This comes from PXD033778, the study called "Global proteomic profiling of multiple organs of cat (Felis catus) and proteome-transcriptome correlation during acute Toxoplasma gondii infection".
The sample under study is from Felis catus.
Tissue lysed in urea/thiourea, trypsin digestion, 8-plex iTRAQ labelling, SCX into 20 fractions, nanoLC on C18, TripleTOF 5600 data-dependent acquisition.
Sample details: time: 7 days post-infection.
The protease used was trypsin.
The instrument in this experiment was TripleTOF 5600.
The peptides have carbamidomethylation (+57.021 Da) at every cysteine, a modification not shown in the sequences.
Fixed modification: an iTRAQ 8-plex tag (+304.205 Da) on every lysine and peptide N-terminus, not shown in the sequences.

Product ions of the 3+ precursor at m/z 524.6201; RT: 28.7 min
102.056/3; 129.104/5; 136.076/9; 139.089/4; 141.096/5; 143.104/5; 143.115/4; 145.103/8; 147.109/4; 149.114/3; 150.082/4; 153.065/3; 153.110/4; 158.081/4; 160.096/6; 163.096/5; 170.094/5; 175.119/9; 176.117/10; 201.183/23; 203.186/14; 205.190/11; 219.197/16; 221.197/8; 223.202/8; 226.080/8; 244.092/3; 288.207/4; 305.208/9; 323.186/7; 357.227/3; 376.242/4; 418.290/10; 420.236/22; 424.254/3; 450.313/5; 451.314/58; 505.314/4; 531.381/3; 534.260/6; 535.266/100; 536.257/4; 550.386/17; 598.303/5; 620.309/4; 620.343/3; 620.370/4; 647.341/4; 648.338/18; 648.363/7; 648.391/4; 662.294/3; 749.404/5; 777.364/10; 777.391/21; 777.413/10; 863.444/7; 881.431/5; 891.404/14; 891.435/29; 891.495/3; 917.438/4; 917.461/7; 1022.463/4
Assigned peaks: 102.056: imm(E); 226.080: internal EN-H2O; 244.092: internal EN; 420.236: b1; 451.314: y1; 535.266: b2; 550.386: y2; 648.363: b3; 777.391: b4; 863.444: a5; 891.435: b5; 1022.463: b6
Candidate: DDIENMVK (confidence 99%)
PTMs: only the fixed ones; Formula: C53[13C]14H114N16[15N]2O22S; Monoisotopic mass: 1570.8486 Da; Intensity explained: 44%; Cleavages seen: 7 of 7; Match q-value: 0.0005; Source protein: Stress-70 protein, mitochondrial (HSPA9, A0ABI7Z9Y6); Position in protein: 556-563; Organism: Felis catus; Neutral mass: 1570.838 Da; Order taken from the database: none